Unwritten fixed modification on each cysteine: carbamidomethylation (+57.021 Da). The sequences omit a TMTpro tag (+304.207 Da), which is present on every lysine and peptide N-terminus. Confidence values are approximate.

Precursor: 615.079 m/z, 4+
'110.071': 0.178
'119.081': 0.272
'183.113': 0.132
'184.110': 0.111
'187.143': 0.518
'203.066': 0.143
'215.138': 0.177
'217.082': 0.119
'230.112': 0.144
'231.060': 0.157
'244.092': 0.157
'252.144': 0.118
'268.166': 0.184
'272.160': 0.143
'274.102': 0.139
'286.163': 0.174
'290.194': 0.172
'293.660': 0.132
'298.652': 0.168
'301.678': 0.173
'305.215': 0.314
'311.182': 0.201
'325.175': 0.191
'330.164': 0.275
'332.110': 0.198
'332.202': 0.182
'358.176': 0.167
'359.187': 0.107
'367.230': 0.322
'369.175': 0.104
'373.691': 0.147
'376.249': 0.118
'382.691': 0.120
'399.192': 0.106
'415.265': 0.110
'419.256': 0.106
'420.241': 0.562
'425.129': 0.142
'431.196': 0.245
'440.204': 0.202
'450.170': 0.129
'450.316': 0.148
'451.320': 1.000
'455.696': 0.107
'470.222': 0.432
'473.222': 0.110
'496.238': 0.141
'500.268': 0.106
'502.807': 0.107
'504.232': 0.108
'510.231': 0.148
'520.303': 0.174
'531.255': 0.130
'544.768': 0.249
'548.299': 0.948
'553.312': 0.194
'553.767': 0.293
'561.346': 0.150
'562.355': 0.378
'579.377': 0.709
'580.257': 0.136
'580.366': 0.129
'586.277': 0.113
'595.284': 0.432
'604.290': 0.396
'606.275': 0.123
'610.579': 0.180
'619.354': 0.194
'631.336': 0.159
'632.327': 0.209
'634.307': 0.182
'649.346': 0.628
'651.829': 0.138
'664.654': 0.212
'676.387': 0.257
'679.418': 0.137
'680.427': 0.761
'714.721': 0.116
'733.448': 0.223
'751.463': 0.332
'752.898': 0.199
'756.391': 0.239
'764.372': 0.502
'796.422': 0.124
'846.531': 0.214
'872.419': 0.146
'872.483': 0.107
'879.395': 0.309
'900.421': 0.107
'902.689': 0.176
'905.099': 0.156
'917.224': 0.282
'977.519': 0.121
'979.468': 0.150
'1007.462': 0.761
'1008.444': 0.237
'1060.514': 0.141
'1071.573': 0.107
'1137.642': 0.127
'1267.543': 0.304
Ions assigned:
m/z 187.143: int. TI-CO
m/z 203.066: int. DS
m/z 215.138: int. TI
m/z 217.082: int. TD
m/z 230.112: int. QT
m/z 231.060: int. DD
m/z 244.092: int. DQ
m/z 272.160: int. SAL
m/z 274.102: int. DSA
m/z 290.194: y2(2+)
m/z 305.215: tag ion
m/z 330.164: int. TID
m/z 332.110: int. TDD
m/z 332.202: y3-NH3(2+)
m/z 367.230: y4-H2O(2+)
m/z 420.241: b1
m/z 451.320: y1
m/z 502.807: y7-H2O(2+)
m/z 520.303: a2
m/z 548.299: b2
m/z 562.355: y2-NH3
m/z 579.377: y2
m/z 610.579: prec-H2O(4+)
m/z 631.336: b3-H2O
m/z 632.327: b3-NH3
m/z 649.346: b3
m/z 676.387: y10(2+)
m/z 680.427: y3
m/z 733.448: y4-H2O
m/z 751.463: y4
m/z 764.372: b4
m/z 846.531: y5-H2O
m/z 879.395: b5
m/z 979.468: a6
m/z 1007.462: b6
m/z 1137.642: y8
Interpretation: DQTDDQVTIDSALATQK
How sure: 0.99
Molecular formula: C91[13C]14H175N23[15N]4O39
Theoretical neutral mass: 2456.2892 Da
Intensity explained: 52%
Bond coverage: 12 of 16
From protein: Isocitrate dehydrogenase [NADP], mitochondrial (IDH2, P48735)
Species: Homo sapiens

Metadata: Sample species: Homo sapiens. Experimental condition: run type: fraction series; material: spinal cord tissue; extract: high-pH reversed-phase peptide fraction; fraction: 54. Protease for the digest: trypsin. Instrument: Orbitrap Astral (fragmentation by HCD).